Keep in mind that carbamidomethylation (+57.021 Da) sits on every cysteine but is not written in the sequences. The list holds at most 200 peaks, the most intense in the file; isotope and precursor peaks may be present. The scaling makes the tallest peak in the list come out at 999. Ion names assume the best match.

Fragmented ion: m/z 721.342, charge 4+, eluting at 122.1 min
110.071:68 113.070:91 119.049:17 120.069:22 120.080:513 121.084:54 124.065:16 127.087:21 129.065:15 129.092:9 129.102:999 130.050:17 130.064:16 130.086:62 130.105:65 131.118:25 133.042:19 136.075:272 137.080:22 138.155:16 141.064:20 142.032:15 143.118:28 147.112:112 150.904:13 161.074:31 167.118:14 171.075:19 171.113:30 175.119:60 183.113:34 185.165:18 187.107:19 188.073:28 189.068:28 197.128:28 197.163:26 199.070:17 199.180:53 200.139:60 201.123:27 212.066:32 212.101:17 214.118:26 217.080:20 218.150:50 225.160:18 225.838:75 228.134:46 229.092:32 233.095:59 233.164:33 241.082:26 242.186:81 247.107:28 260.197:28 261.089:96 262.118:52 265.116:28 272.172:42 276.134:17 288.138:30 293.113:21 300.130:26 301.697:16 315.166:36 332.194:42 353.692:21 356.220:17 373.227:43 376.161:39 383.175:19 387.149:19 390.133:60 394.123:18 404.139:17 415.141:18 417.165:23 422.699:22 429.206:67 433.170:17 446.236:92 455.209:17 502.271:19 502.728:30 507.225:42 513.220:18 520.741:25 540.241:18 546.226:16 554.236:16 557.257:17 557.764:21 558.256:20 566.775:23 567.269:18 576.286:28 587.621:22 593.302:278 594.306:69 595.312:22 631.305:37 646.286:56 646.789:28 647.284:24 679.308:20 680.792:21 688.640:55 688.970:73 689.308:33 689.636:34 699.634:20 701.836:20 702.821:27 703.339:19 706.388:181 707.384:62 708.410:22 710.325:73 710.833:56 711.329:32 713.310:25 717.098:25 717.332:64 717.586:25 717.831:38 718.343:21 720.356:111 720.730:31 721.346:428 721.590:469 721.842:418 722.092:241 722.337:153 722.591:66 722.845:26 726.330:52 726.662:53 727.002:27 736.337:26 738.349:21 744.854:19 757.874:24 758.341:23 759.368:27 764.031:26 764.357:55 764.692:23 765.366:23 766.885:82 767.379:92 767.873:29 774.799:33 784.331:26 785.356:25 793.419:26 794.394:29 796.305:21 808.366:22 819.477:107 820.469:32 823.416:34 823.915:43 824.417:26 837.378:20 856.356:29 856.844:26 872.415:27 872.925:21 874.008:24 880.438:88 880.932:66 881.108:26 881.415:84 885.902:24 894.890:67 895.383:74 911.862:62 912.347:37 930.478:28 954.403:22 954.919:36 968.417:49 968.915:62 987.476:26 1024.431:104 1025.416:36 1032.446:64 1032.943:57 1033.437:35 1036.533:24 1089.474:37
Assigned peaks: [(129.10, "y1-H2O"), (120.08, "immonium F"), (721.35, "p 4+"), (593.30, "y5"), (136.08, "immonium Y"), (706.39, "y6"), (147.11, "y1"), (819.48, "y7"), (1024.43, "b8"), (261.09, "internal-ME"), (446.24, "y4"), (880.44, "y15 2+"), (766.89, "y13 2+"), (242.19, "b2"), (710.33, "y12 2+"), (594.31, "y5 13C"), (429.21, "y4-NH3"), (894.89, "b15 2+"), (880.93, "y15 2+ 13C"), (1032.45, "b17 2+"), (130.09, "y1-NH3"), (968.92, "b16 2+ 13C"), (390.13, "internal-MEE"), (200.14, "y2-H2O"), (233.10, "internal-ME-CO"), (1032.94, "b17 2+ 13C"), (710.83, "y12 2+ 13C"), (121.08, "immonium F 13C"), (262.12, "internal-FN"), (218.15, "y2"), (968.42, "b16 2+"), (228.13, "internal-NL"), (373.23, "b3"), (823.92, "y14 2+ 13C"), (332.19, "y3"), (376.16, "internal-FNN"), (631.31, "b5"), (315.17, "y3-NH3"), (1033.44, "b17 2+ 13C2"), (823.42, "y14 2+"), (229.09, "internal-NN"), (711.33, "y12 2+ 13C2"), (265.12, "internal-EY-CO"), (576.29, "y5-NH3"), (201.12, "y2-NH3"), (300.13, "internal-NNA"), (824.42, "y14 2+ 13C2"), (987.48, "y17 2+"), (214.12, "internal-VN"), (717.10, "p-NH3 4+"), (757.87, "y13-H2O 2+"), (595.31, "y5 13C2"), (137.08, "immonium Y 13C"), (353.69, "y6 2+"), (293.11, "internal-EY"), (502.27, "b4"), (225.16, "b2-NH3"), (394.12, "internal-YDD"), (276.13, "internal-FQ"), (455.21, "b7 2+")]
Putative peptide: LKMEEYDDVNLLTADFQLLFNNAK plus a calcium ion in place of two protons (+37.947 Da), site not determined
Confidence: 0.90
From protein: Protein polybromo-1 (PBRM1, Q86U86); Precursor neutral mass: 2881.339 Da

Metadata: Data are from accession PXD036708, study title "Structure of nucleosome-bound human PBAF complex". Taxonomy: Homo sapiens. Recorded for this sample: strain: Expi293F; material: purified recombinant PBAF complex bound to acetylated nucleosome; treatment: DSS cross-linking with ADP-BeF3. The peptides result from digestion with trypsin. Spectra from Q Exactive, fragmentation method HCD.